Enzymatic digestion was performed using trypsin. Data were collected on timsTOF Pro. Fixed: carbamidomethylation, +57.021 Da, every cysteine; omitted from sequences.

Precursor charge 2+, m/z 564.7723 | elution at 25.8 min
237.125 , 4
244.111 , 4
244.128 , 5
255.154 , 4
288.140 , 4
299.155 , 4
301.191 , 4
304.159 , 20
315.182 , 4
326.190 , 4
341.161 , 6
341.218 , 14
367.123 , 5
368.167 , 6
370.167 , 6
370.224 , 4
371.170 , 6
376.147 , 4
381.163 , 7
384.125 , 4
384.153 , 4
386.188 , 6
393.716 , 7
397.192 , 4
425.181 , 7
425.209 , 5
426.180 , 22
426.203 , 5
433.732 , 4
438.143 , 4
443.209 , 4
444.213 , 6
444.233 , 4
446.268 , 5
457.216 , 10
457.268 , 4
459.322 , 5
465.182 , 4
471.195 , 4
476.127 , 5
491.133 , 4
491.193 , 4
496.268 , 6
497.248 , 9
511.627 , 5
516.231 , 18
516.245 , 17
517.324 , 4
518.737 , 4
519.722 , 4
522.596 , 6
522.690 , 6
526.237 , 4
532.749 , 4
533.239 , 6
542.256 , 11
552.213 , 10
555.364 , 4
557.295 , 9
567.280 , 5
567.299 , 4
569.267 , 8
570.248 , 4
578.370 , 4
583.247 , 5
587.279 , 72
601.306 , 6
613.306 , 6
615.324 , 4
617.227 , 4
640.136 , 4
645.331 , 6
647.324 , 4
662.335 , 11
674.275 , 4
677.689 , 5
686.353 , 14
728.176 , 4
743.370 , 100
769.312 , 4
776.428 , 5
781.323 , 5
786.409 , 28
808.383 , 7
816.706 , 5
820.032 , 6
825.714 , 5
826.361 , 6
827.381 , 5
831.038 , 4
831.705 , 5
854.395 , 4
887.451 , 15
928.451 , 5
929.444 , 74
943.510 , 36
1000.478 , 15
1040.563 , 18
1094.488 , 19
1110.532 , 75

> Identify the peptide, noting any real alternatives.
QAWGVAPDER (confident, 99%)

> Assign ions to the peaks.
304.159 y2, 516.245 y4, 587.279 y5, 686.353 y6, 743.370 y7, 929.444 y8, 1000.478 y9, 386.188 b3, 443.209 b4, 613.306 b6, 569.267 y5-H2O, 570.248 y5-NH3, 368.167 b3-H2O, 426.180 b4-NH3

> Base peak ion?
The ion y7 gives the peak at m/z 743.370; it corresponds to the last 7 residues (GVAPDER), charge 1+.

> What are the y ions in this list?
y2, y4, y5, y6, y7, y8 and y9.

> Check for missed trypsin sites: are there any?
None present.

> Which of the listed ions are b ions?
b3, b4 and b6.